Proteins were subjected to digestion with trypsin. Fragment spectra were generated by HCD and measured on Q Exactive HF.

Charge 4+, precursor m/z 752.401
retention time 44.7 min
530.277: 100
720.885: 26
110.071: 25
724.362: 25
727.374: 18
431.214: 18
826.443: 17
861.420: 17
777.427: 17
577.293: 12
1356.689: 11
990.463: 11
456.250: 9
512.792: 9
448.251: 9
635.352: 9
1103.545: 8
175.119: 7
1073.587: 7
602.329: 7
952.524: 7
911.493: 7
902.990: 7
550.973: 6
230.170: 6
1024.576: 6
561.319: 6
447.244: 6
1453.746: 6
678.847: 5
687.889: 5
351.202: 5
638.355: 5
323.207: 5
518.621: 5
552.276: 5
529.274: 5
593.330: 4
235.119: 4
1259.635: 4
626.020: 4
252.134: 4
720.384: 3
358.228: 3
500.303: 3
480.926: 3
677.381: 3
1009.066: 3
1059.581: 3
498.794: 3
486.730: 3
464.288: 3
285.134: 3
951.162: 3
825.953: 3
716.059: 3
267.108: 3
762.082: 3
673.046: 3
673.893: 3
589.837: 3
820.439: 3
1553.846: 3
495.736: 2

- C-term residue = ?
  The residue is arginine (R).

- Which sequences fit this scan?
  1. [TMT6plex]-QGDPHGK[TMT6plex]FDLPPGVLEHFETATR | 99%

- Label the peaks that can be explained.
  175.119 y1; 448.251 y4; 577.293 y5; 724.362 y6; 861.420 y7; 431.214 y7²⁺; 990.463 y8; 495.736 y8²⁺; 1103.545 y9; 552.276 y9²⁺; 1259.635 y11; 1356.689 y12; 678.847 y12²⁺; 1453.746 y13; 727.374 y13²⁺; 826.443 y20³⁺; 358.228 b1; 530.277 b3; 589.837 b7²⁺; 720.885 b9²⁺; 480.926 b9³⁺; 1553.846 b10; 777.427 b10²⁺; 518.621 b10³⁺; 825.953 b11²⁺; 550.973 b11³⁺; 902.990 b13²⁺; 602.329 b13³⁺; 952.524 b14²⁺; 635.352 b14³⁺; 1009.066 b15²⁺; 673.046 b15³⁺; 1073.587 b16²⁺; 716.059 b16³⁺; 486.730 y8-H2O²⁺; 235.119 internal PH; 252.134 internal PPG; 267.108 internal EH; 285.134 internal HF; 351.202 internal PPGV; 464.288 internal PPGVL; 593.330 internal PPGVLE; 677.381 internal GK[TMT6plex]FD; 911.493 internal PHGK[TMT6plex]FD; 110.071 immonium H; 230.170 intact tag

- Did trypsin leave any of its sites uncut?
  The enzyme failed to cut after K7, giving a count of 1.